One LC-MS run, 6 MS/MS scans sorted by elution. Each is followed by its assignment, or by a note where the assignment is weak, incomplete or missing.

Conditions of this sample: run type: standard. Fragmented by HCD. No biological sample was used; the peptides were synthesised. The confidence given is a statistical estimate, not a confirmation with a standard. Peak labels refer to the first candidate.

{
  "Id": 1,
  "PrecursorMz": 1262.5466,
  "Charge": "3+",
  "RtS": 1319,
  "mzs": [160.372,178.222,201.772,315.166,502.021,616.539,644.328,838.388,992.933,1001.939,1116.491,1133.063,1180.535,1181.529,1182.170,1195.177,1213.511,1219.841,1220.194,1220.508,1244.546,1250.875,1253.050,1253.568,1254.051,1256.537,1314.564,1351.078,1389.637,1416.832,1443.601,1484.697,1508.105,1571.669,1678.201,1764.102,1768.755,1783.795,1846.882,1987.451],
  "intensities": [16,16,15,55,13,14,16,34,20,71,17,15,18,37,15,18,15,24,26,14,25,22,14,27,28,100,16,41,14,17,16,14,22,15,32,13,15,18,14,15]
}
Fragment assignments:
mz,ion
644.328,y6
838.388,y15²⁺
1001.939,y18²⁺ +PDD
1180.535,y21²⁺ +EVE
1351.078,y24²⁺ +PED
1181.529,y32³⁺
1783.795,b16
1256.537,b23²⁺
1571.669,b28²⁺
315.166,y3-H2O
992.933,y18-H2O²⁺
Sequences that fit:
1. NEGNLENEGKPEDEVEPDDEGKSDEEEKPDVEGK (60%)

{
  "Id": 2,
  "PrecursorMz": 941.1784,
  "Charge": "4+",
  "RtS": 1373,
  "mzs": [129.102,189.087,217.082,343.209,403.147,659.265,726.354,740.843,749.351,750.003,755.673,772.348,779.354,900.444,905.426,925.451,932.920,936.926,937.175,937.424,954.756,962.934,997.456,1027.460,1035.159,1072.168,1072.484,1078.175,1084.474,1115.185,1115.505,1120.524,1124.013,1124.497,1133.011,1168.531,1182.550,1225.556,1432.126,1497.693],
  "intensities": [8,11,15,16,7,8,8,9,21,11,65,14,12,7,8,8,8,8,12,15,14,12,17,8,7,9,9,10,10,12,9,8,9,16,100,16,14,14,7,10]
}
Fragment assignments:
mz,ion
343.209,y3 +PAR
925.451,y8
905.426,y15²⁺
962.934,y16²⁺ +D
1027.460,y17²⁺ +E
1084.474,y18²⁺ +N
1133.011,y19²⁺ +P
755.673,y19³⁺
1168.531,y20²⁺ +A
779.354,y20³⁺
1225.556,y21²⁺ +N
954.756,y25³⁺
997.456,y26³⁺ +K
1035.159,y27³⁺ +L
1120.524,y29³⁺ +QQ
1182.550,y31³⁺ +GE
217.082,b2 +SE
403.147,b4 +GE
659.265,b6 +QQ
772.348,b7 +L
900.444,b8 +K
1497.693,b14
749.351,b14²⁺
1124.013,y19-H2O²⁺
1124.497,y19-NH3²⁺
740.843,b14-NH3²⁺
189.087,a2
936.926,p-NH3⁴⁺
937.175,p-NH3⁴⁺ M+1
937.424,p-NH3⁴⁺ M+2
Sequences that fit:
1. SEGEQQLKPNNSNAPNEDQEEEIQQSEQHTPAR (90%)
Modified residues: none
Elemental formula: C151H237N49O64
Theoretical neutral mass: 3760.6797 Da
Residues whose order the peaks leave open: S1-E2, G3-E4, P9-S12, Q19-Q25, S26-T30, P31-R33

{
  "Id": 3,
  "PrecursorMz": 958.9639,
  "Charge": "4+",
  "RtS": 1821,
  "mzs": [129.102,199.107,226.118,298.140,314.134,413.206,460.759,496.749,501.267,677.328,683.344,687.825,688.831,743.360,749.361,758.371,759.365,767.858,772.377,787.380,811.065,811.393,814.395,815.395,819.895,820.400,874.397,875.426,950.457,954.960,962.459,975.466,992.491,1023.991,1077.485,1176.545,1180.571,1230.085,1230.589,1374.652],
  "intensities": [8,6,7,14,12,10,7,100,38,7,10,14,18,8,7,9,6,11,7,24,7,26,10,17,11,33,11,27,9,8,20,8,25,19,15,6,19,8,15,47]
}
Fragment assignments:
mz,ion
501.267,y4
758.371,y7 +GAE
815.395,y8 +G
962.459,y9 +F
1077.485,y10 +D
1176.545,y11 +V
1374.652,y13 +PT
687.825,y13²⁺
992.491,b9
496.749,b9²⁺
688.831,b13²⁺
767.858,b15²⁺ +SA
811.393,b16²⁺ +S
875.426,b17²⁺ +K
1023.991,b20²⁺ +PAE
1180.571,b23²⁺ +PTD
787.380,b23³⁺
1230.085,b24²⁺ +V
820.400,b24³⁺
129.102,y1-H2O
683.344,y6-H2O
975.466,b9-NH3
759.365,b15-NH3²⁺
950.457,b19-H2O²⁺
199.107,internal-PT
226.118,internal-PQ
298.140,internal-PAE
314.134,internal-ESP
413.206,internal-PTDV
1230.589,b24²⁺ M+1
Sequences that fit:
1. GRESPRPPDPATDSASKPAEPTDVPTVDFGGAEPQEK (90%)
Modified residues: none
Elemental formula: C163H254N46O61
Theoretical neutral mass: 3831.8188 Da
Residues whose order the peaks leave open: G1-D9, P10-D13, S14-A15, P18-E20, P21-D23, P25-T26, G31-E33, P34-K37

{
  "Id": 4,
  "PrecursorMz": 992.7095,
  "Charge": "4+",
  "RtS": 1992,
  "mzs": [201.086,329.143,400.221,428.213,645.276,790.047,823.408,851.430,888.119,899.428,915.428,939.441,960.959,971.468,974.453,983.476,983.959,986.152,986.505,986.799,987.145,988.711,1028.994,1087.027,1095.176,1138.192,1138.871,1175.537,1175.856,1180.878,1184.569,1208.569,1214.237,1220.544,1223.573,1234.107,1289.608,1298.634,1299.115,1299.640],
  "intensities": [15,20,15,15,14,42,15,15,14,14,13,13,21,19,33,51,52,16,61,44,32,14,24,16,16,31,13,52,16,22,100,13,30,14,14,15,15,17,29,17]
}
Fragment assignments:
mz,ion
1028.994,y18²⁺
1184.569,y21²⁺ +PVD
790.047,y21³⁺
1234.107,y22²⁺ +V
1298.634,y23²⁺ +E
1095.176,y29³⁺
1138.192,y30³⁺ +E
1180.878,y31³⁺ +Q
329.143,b4
428.213,b5 +V
1289.608,y23-H2O²⁺
400.221,a5
Sequences that fit:
1. GAAEVQEDEDTQVEVPVDQRPAEIVDEEEDGEKANK (60%)

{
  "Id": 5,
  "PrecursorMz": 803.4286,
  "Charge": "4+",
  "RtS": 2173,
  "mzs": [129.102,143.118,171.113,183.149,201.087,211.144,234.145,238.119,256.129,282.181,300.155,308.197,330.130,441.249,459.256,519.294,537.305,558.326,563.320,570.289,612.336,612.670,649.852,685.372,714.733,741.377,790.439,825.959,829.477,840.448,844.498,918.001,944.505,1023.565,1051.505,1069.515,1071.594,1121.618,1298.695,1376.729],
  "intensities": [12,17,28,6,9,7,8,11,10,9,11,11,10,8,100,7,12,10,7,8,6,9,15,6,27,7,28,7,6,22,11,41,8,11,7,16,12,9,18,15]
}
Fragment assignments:
mz,ion
234.145,y2 +SK
459.256,y5 +PGA
558.326,y6 +V
829.477,y9 +SAL
944.505,y10 +D
1298.695,y13 +PEK
649.852,y13²⁺
685.372,y14²⁺ +A
790.439,y16²⁺ +PL
825.959,y17²⁺ +A
918.001,y19²⁺ +PS
612.336,y19³⁺
1071.594,y22²⁺ +PPL
714.733,y22³⁺
171.113,b2 +VA
300.155,b3 +E
1069.515,b11
129.102,y1-H2O
441.249,y5-H2O
1051.505,b11-H2O
143.118,a2
183.149,internal-PL-CO
201.087,internal-AE
211.144,internal-PL
238.119,internal-GPT-H2O
256.129,internal-GPT
282.181,internal-APL
308.197,internal-PPL
330.130,internal-AEE
537.305,internal-PSAPLA
563.320,internal-PPLPSA
612.670,y19³⁺ M+1
Sequences that fit:
1. VAEEAGEKGPTPPLPSAPLAPEKDSALVPGASK (90%)
Modified residues: none
Elemental formula: C142H232N36O48
Theoretical neutral mass: 3209.6820 Da
Residues whose order the peaks leave open: V1-A2, E4-T11, P12-L14, P15-S16, P18-L19, P21-K23, S25-L27, P29-A31, S32-K33

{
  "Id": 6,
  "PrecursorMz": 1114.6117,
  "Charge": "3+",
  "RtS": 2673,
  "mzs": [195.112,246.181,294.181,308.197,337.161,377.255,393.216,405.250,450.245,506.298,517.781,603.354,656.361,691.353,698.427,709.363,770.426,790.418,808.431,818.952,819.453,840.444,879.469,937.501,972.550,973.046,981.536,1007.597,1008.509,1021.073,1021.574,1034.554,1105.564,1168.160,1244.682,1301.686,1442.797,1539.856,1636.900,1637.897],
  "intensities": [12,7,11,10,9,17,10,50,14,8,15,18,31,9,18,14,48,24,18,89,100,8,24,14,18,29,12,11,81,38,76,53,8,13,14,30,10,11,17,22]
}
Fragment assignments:
mz,ion
246.181,y2 +VK
656.361,y6
840.444,y8 +PS
937.501,y9 +P
1034.554,y10 +P
517.781,y10²⁺
1244.682,y12 +PL
1442.797,y14 +PT
1539.856,y15 +P
770.426,y15²⁺
1636.900,y16 +P
818.952,y16²⁺
972.550,y19²⁺ +PPL
1021.073,y20²⁺ +P
337.161,b3 +AQH
450.245,b4 +L
709.363,b7 +SAT
808.431,b8 +V
879.469,b9 +A
1008.509,b10 +E
1105.564,b11 +P
1301.686,b13 +PV
691.353,b7-H2O
790.418,b8-H2O
195.112,internal-PP
294.181,internal-PPV
308.197,internal-PPL
393.216,internal-PPPT
405.250,internal-PPPL
506.298,internal-PPTPL
603.354,internal-PLPPPT
819.453,y16²⁺ M+1
973.046,y19²⁺ M+1
1021.574,y20²⁺ M+1
1637.897,y16 M+1
Sequences that fit:
1. AQHLSATVAEPPVPPPLPPPTPLPPPSPPSEVK (99%)
Modified residues: none
Elemental formula: C156H245N37O44
Theoretical neutral mass: 3340.8071 Da
Residues whose order the peaks leave open: A1-H3, S5-T7, P12-V13, P15-L17, P20-T21, P22-L23, P26-S27, P28-E31, V32-K33